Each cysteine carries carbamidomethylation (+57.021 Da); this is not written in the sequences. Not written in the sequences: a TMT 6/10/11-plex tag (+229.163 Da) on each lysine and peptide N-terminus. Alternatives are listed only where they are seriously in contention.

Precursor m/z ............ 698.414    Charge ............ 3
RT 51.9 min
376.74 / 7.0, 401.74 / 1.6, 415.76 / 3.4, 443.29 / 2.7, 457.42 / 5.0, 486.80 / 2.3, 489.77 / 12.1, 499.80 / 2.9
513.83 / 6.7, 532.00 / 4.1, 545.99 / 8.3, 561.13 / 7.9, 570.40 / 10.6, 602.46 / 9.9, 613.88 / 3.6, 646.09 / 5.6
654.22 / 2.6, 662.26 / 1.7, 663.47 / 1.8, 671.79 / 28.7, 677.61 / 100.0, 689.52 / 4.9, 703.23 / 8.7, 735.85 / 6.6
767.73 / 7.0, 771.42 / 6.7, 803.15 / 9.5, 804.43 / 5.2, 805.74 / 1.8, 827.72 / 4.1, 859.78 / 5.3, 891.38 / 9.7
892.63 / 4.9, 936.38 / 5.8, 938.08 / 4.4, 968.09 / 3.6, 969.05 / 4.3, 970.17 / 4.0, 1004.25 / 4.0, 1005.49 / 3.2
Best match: KQNM(+15.99)ILSDEAIK
Conf.: 0.99
Could also be: none found
PTMs: oxidation on M4
Elemental formula: C83[13C]12H164N19[15N]3O27S
Calculated mass: 2092.2171 Da
Explained intensity: 15%
Backbone bonds with an ion: 6 of 11
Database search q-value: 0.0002
Precursor neutral mass: 2092.220 Da
Order taken from the database: K1-L6
Fragment annotation: 891.38 -> y6, 803.15 -> b10++, 703.23 -> b8++, 767.73 -> b9++, 859.78 -> b11++, 804.43 -> y5, 689.52 -> y4

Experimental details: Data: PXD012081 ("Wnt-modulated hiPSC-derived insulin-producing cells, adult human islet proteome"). The analysed material came from Homo sapiens. Recorded for this sample: run type: fraction series; material: hiPSC-derived pancreatic endocrine cells and adult pancreatic islets (mixed in TMT pool); extract: basic pH reversed-phase peptide fraction. Digestion protease: trypsin. The instrument was Orbitrap Fusion, and the fragmentation method was CID. MS2 resolution: low (0.5 m/z tolerance).